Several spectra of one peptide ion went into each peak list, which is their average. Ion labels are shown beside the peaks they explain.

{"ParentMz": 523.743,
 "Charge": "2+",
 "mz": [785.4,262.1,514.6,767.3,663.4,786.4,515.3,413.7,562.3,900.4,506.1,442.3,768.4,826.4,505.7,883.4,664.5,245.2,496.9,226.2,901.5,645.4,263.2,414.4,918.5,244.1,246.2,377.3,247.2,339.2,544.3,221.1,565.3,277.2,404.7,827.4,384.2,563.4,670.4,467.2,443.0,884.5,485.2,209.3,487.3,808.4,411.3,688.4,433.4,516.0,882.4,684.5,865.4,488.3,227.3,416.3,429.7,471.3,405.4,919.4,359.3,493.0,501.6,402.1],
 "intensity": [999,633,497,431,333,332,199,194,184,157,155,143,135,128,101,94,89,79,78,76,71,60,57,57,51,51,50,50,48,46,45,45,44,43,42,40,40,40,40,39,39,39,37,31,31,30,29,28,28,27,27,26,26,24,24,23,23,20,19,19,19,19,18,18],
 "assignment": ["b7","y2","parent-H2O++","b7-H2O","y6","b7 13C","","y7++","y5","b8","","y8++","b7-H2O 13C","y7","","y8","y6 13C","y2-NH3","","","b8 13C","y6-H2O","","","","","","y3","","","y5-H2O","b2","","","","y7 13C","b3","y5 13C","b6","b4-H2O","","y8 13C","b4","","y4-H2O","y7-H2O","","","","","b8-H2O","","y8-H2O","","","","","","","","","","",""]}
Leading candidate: YGYTGKDDK
Match confidence: almost certain
Intensity explained: 77%; Bonds covered: 7 of 8; Protein: Glycerophosphodiester phosphodiesterase, periplasmic (glpQ, P09394); Residues: 196-204; Taxon: Escherichia coli; Order not shown by the fragments: G5-K6

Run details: Taxonomy: Escherichia coli. Acquired with CID fragmentation. MS2 resolution: low (0.5 m/z tolerance).